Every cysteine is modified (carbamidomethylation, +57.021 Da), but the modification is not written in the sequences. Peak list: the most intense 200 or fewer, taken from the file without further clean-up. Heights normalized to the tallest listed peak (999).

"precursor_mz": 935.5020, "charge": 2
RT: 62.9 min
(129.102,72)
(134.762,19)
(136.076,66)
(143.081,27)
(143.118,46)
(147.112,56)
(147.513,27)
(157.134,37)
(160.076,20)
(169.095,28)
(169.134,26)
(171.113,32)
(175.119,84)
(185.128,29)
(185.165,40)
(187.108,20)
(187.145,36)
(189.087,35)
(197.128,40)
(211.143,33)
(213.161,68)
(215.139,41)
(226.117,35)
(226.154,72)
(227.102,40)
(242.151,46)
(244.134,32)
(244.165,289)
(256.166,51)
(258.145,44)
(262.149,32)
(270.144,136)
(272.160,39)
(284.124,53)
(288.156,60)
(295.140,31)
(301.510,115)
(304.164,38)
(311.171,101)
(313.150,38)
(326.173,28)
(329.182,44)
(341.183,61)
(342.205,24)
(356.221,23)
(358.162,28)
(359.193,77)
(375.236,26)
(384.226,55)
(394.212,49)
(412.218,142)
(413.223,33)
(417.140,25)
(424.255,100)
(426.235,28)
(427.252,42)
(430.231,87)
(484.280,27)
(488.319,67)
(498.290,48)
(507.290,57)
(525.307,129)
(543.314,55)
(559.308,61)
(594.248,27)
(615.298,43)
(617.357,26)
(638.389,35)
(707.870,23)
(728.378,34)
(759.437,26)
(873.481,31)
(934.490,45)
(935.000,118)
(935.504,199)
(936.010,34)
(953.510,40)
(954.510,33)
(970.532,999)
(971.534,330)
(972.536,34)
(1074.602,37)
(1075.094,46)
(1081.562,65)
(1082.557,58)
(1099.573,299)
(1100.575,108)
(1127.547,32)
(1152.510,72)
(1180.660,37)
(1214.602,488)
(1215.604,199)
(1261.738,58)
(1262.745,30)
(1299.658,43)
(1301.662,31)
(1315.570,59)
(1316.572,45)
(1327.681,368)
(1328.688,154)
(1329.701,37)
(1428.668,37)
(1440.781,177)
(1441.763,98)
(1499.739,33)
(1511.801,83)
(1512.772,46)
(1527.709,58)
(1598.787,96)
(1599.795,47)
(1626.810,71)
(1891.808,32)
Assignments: int. AA = 143.081, int. VA-CO = 143.118, int. AL-CO = 157.134, int. SV-H2O = 169.095, int. VA = 171.113, y1+ = 175.119, int. AL = 185.128, int. SV = 187.108, b2+ = 189.087, int. EP = 227.102, int. VAA = 242.151, int. AAL = 256.166, int. SVA = 258.145, y2+ = 262.149, b3-H2O+ = 270.144, int. EPG = 284.124, b3+ = 288.156, int. SVAA = 329.182, b4-H2O+ = 341.183, int. LLD = 342.205, int. LDE = 358.162, b4+ = 359.193, y3+ = 375.236, b5-H2O+ = 412.218, b5-H2O+ isotope = 413.223, int. AELL = 427.252, b5+ = 430.231, y4+ = 488.319, b6-H2O+ = 525.307, b6+ = 543.314, y5+ = 617.357, b7-H2O+ = 638.389, y7+ = 759.437, y9+ = 873.481, parent++ = 935.504, parent++ isotope = 936.010, y10-NH3+ = 953.510, y10-NH3+ isotope = 954.510, y10+ = 970.532, y10+ isotope = 971.534, y10+ 2nd isotope = 972.536, y11-H2O+ = 1081.562, y11-H2O+ isotope = 1082.557, y11+ = 1099.573, y11+ isotope = 1100.575, y12+ = 1214.602, y12+ isotope = 1215.604, y13+ = 1327.681, y13+ isotope = 1328.688, y13+ 2nd isotope = 1329.701, y14+ = 1440.781, y15+ = 1511.801
Best candidate: TSVAALLDEPGGAAELLSR
Match probability: 99%
Modifications: none
Theoretical neutral mass: 1868.9844 Da
Error: +2.7 ppm
Backbone bonds with an ion: 15 of 18
Order not fixed by the main ion series: T1-S2

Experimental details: Species sampled: Streptomyces peucetius subsp. caesius. Peptides were produced with trypsin as the protease. Acquisition details: instrument Q Exactive HF, fragmentation HCD.